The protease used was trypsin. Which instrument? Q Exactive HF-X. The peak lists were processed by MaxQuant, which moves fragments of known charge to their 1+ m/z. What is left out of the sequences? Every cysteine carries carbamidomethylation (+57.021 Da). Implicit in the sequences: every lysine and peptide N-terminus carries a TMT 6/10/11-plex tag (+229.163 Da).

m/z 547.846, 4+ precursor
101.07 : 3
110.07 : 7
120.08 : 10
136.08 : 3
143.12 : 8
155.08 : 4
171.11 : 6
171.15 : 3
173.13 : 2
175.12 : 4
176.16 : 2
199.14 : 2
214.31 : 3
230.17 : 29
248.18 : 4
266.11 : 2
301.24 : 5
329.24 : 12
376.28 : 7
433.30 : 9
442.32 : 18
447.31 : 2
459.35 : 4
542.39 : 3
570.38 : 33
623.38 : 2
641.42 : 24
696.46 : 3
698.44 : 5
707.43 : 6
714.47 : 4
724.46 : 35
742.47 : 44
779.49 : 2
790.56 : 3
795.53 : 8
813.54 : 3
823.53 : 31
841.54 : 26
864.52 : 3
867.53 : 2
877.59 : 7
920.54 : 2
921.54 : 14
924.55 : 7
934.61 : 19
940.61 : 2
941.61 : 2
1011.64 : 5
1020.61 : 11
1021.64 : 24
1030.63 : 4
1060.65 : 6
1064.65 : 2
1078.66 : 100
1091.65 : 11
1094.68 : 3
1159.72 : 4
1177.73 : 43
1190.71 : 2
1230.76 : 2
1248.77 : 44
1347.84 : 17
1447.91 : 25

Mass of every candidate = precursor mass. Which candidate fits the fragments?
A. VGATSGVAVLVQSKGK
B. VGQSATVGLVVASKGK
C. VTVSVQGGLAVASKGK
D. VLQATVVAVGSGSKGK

D = VLQATVVAVGSGSKGK.

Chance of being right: 99%
Fragment annotation:
y1 376.28
y2 433.30
y3 790.56
y4 877.59
y5 934.61
y6 1021.64
y7 1078.66
y8 1177.73
y9 1248.77
y10 1347.84
b1 329.24
b2 442.32
b3 570.38
b4 641.42
b5 742.47
b6 841.54
b7 940.61
b8 1011.64
y7-H2O 1060.65
y8-H2O 1159.72
y9-H2O 1230.76
b5-H2O 724.46
b6-H2O 823.53
a1 301.24
a3 542.39
a5 714.47
a6 813.54
VA-CO internal 143.12
VA internal 171.11
VV-CO internal 171.15
VV internal 199.14
immonium Q 101.07
tag ion 230.17
b7 iso1 941.61